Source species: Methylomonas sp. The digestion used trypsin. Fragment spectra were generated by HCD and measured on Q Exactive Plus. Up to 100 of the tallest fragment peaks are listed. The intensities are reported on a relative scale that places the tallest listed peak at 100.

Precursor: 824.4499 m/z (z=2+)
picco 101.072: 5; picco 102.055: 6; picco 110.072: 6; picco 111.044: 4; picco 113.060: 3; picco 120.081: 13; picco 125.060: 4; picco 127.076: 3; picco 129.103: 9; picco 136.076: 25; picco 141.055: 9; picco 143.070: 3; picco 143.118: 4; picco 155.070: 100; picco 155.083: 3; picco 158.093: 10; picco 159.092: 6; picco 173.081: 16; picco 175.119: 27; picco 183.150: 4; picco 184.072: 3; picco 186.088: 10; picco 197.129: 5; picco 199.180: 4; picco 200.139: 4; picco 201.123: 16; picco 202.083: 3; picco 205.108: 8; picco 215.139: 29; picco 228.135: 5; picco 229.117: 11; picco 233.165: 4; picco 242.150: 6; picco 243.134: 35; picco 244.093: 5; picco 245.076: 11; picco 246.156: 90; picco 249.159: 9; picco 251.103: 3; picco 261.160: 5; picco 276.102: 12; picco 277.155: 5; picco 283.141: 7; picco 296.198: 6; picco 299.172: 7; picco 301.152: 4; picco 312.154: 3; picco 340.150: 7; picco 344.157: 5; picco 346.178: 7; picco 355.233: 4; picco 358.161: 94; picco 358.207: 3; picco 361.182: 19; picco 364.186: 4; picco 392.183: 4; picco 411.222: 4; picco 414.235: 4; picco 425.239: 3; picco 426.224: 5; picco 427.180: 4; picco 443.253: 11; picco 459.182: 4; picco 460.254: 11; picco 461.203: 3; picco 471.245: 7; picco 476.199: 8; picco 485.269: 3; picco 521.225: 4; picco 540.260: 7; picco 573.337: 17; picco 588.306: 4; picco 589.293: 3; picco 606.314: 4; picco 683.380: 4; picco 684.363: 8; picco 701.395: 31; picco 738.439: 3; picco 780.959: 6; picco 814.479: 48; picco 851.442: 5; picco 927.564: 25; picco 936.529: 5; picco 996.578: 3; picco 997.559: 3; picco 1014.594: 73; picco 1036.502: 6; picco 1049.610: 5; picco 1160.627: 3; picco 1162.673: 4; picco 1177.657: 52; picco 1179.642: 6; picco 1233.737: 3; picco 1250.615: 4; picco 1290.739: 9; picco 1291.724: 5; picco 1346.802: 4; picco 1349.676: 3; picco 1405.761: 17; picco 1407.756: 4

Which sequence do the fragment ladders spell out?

With a charge of 2+, the precursor at m/z 824.4499 amounts to 1646.885 Da as a neutral molecule.

y series, read from the C-terminus, starting from water plus a proton (19.018):
y1 175.119: +156.101 = R
y2 246.156: +71.037 = A
y3 361.182: +115.026 = D
y4 460.254: +99.072 = V
y5 573.337: +113.083 = L/I
y6 701.395: +128.058 = Q
y7 814.479: +113.084 = L/I
y8 927.564: +113.085 = L/I
y9 1014.594: +87.030 = S
y10 1177.657: +163.063 = Y
y11 1290.739: +113.082 = L/I
y12 1405.761: +115.022 = D
MH+ exceeds the last y ion by 242.13, corresponding to tentatively E + L/I, or K + N, order unknown

b series | from N-terminus | start H+ (1.007):
b2 243.134: +242.127 = tentatively E + L/I, or K + N, order unknown
b3 358.161: +115.027 = D
b4 471.245: +113.084 = L/I

These steps get as far as [242.127]DLYSLLQLVDAR, leaving the gaps open. L is written for L/I.

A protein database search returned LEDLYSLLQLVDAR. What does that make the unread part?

Gap 242.127 -> LE (242.127)
The whole peptide comes to 1646.888 Da, against 1646.885 measured.

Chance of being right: 99%
Peak annotations:
358.16 → b3
246.16 → y2
1014.59 → y9
1177.66 → y10
814.48 → y7
243.13 → b2
701.40 → y6
215.14 → a2
175.12 → y1
136.08 → immonium Y
927.56 → y8
361.18 → y3
573.34 → y5
1405.76 → y12
201.12 → int. SL
460.25 → y4
245.08 → int. ED
229.12 → int. DL
443.25 → a4
158.09 → y1-17
249.16 → int. LY-28
1290.74 → y11
684.36 → y6-17
340.15 → b3-18
346.18 → int. LYS-18
471.25 → b4
102.06 → immonium E
242.15 → int. LQ
101.07 → immonium Q
277.16 → int. LY
344.16 → y3-17
355.23 → int. LLQ
683.38 → y6-18
392.18 → int. DLY
521.23 → int. EDLY
364.19 → int. LYS
997.56 → y9-17
1160.63 → y10-17
251.10 → int. YS
996.58 → y9-18